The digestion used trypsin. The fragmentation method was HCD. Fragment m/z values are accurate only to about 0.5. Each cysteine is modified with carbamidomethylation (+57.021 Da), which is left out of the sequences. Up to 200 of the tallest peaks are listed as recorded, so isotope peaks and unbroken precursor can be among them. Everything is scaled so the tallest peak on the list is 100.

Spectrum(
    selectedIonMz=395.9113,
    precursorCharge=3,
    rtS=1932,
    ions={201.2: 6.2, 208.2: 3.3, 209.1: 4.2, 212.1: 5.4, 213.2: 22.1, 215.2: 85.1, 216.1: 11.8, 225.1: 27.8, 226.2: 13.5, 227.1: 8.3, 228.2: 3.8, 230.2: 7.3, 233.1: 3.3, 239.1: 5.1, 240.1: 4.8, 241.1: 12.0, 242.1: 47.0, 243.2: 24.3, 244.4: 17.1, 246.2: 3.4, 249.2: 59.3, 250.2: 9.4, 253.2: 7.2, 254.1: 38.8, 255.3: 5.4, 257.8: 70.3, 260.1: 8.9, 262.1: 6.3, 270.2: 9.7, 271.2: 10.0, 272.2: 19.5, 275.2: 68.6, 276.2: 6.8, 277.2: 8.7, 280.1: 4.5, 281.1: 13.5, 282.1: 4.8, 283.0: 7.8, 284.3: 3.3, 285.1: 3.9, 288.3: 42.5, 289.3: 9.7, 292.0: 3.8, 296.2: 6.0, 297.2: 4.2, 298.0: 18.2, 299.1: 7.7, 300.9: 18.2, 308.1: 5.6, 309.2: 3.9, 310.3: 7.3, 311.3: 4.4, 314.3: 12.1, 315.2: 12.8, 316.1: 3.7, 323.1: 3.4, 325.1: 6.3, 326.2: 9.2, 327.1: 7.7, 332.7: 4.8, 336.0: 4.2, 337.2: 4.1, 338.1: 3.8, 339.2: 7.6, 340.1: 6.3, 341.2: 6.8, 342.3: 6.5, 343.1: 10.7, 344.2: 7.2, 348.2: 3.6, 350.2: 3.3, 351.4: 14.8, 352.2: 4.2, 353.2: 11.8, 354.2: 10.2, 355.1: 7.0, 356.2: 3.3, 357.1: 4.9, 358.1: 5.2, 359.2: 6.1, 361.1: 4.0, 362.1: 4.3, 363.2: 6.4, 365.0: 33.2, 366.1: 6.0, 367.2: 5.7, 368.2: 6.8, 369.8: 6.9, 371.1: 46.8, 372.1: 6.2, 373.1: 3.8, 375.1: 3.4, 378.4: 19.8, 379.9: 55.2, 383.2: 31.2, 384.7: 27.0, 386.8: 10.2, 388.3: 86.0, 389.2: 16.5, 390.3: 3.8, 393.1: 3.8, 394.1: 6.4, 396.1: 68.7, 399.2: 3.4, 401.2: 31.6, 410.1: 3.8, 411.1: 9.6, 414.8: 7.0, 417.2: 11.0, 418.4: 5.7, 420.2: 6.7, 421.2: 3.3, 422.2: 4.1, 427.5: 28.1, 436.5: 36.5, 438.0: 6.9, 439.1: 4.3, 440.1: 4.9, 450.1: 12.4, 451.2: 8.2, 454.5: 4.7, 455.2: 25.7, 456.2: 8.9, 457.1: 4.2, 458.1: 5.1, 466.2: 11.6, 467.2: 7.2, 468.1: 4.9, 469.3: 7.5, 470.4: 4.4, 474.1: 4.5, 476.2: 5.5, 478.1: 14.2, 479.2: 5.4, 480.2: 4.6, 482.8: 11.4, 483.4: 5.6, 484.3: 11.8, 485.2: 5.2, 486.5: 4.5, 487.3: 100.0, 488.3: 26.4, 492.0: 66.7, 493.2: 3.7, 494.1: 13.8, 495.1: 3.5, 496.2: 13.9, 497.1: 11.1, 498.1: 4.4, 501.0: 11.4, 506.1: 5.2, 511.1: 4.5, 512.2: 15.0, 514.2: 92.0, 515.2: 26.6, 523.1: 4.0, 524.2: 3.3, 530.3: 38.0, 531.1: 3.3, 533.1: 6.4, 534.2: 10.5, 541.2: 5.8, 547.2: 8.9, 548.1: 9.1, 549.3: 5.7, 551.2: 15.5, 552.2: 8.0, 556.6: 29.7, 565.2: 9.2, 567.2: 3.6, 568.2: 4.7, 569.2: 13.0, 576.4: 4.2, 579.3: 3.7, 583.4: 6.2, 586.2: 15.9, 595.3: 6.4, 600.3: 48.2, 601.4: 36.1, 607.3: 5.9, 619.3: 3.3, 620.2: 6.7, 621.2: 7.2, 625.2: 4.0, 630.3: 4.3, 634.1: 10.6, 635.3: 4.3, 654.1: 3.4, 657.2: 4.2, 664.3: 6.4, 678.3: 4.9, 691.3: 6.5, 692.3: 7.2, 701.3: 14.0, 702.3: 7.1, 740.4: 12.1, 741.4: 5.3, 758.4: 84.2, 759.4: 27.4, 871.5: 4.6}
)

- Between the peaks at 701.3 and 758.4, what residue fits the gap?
  The gap is 57.1, which matches glycine (G), residue mass 57.0.

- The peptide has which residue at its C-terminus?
  It is lysine (K).

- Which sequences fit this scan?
  1. GQELGTLVLKK: secure

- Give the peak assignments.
  275.2 y2, 300.9 y5 2+, 315.2 b3, 351.4 y6 2+, 379.9 y7 2+, 388.3 y3, 389.2 y3 isotope, 436.5 y8 2+, 487.3 y4, 488.3 y4 isotope, 501.0 y9 2+, 586.2 b6, 600.3 y5, 701.3 y6, 702.3 y6 isotope, 758.4 y7, 759.4 y7 isotope, 871.5 y8

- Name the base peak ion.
  The identity of the m/z 487.3 peak is y4: the last 4 residues (VLKK), charge 1+.